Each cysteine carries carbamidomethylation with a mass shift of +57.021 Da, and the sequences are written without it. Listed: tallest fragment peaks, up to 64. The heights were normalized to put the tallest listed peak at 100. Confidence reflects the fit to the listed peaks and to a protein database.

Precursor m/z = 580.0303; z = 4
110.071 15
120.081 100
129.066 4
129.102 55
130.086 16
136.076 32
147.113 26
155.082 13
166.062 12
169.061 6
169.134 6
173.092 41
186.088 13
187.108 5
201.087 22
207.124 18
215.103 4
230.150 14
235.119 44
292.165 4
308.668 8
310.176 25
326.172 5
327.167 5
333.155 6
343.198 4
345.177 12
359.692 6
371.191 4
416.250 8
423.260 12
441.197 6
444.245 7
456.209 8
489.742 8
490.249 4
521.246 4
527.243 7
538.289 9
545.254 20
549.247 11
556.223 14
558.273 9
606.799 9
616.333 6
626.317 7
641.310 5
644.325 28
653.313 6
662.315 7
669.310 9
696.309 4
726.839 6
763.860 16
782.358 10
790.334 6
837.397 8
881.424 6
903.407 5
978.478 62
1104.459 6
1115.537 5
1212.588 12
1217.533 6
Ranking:
1. AETKDVFGQEPHPVEDDLYK - almost certain
PTMs: none
Elemental formula: C103H153N25O36
Calculated monoisotopic mass: 2316.0910 Da
Precursor error: +0.5 ppm
Intensity explained: 86%
Bonds covered: 14 of 19
Neutral mass: 2316.092 Da
Order not fixed by the main ion series: A1-E2, T3-D5, G8-E10
Peaks accounted for: imm(H) = 110.071, imm(F) = 120.081, y_1-H2O = 129.102, y_1-NH3 = 130.086, imm(Y) = 136.076, y_1 = 147.113, a_2 = 173.092, internal GQ = 186.088, internal DV-CO = 187.108, b_2 = 201.087, internal PH-CO = 207.124, internal DV = 215.103, internal TK = 230.150, internal PH = 235.119, y_2-H2O = 292.165, y_2 = 310.176, internal PVE = 326.172, internal TKD-H2O = 327.167, internal FGQ = 333.155, internal KDV = 343.198, internal TKD = 345.177, y_3 = 423.260, internal PVED = 441.197, internal TKDV = 444.245, y_8(2+) = 489.742, b_5-H2O = 527.243, y_4 = 538.289, b_5 = 545.254, internal PVEDD = 556.223, y_9(2+) = 558.273, y_10(2+) = 606.799, a_6 = 616.333, b_6-H2O = 626.317, b_6 = 644.325, y_5 = 653.313, y_11-H2O(2+) = 662.315, internal PVEDDL = 669.310, y_12-NH3(2+) = 726.839, y_13(2+) = 763.860, y_6 = 782.358, y_14(2+) = 837.397, y_7 = 881.424, y_8 = 978.478, y_9 = 1115.537, y_10 = 1212.588

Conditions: Sample conditions: run type: standard. Ions fragmented via HCD. Origin: chemical peptide synthesis.